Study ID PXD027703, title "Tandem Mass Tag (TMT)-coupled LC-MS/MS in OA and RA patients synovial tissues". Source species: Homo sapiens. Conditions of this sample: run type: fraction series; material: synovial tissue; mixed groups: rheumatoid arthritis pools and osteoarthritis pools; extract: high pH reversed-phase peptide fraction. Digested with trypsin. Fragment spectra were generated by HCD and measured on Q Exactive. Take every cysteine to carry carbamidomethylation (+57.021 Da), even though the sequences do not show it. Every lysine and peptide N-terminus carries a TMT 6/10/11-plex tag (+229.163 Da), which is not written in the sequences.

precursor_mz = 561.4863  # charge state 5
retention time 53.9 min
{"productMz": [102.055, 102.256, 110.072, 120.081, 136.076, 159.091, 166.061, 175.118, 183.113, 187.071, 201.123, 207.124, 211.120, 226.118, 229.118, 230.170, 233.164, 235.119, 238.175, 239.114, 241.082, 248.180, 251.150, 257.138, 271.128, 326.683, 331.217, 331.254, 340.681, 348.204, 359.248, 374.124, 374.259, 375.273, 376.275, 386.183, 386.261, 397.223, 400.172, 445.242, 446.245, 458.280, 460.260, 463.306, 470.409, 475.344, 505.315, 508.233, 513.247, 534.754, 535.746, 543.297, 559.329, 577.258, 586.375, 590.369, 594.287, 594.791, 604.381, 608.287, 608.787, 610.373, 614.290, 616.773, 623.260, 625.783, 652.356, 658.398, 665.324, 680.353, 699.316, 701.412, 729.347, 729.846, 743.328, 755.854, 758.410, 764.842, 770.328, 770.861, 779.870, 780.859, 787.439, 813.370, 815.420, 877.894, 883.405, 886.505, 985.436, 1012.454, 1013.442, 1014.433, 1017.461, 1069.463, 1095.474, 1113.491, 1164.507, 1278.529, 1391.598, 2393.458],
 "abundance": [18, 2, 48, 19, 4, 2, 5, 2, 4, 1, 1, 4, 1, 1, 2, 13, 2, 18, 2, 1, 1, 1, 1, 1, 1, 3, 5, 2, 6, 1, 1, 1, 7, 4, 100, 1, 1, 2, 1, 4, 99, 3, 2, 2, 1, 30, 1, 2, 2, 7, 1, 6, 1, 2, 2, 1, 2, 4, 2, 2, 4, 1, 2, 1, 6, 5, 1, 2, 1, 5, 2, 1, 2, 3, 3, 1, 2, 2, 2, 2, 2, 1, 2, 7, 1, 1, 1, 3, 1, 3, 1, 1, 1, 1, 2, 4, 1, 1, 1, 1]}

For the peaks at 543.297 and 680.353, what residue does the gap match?
The residue matching the gap of 137.056 is histidine (H), residue mass 137.059.

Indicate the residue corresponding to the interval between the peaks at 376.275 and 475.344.
gap=99.069; residue=valine (V); residue mass=99.068

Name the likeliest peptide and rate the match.
#1 TDPHLCDFLETHFLDEEVK (confidence 0.99)

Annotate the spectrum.
  102.055 Imm-E
  110.072 Imm-H
  120.081 Imm-F
  201.123 internal LD-CO
  207.124 internal PH-CO
  211.120 internal TH-CO
  229.118 internal LD
  230.170 whole tag
  235.119 internal PH
  238.175 y2++
  239.114 internal TH
  251.150 internal HL
  331.217 b1+
  340.681 b4++
  348.204 internal PHL
  359.248 y1-NH3+
  376.275 y1+
  386.183 internal THF
  397.223 b5++
  446.245 b2+
  475.344 y2+
  508.233 internal PHLC
  513.247 internal HFLD
  534.754 b7++
  543.297 b3+
  586.375 y3-H2O+
  604.381 y3+
  608.287 b8++
  623.260 internal PHLCD
  652.356 a4+
  680.353 b4+
  729.347 b10++
  770.328 internal PHLCDF
  770.861 b11-H2O++
  779.870 b11++

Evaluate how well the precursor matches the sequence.
From the calculated m/z, 561.4861, an error of +0.4 ppm follows.

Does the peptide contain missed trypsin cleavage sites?
None were missed.

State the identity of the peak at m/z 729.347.
m/z 729.347 is assigned as b10++, that is, the first 10 residues (TDPHLCDFLE), charge 2+.

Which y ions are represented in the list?
y1, y2 and y3.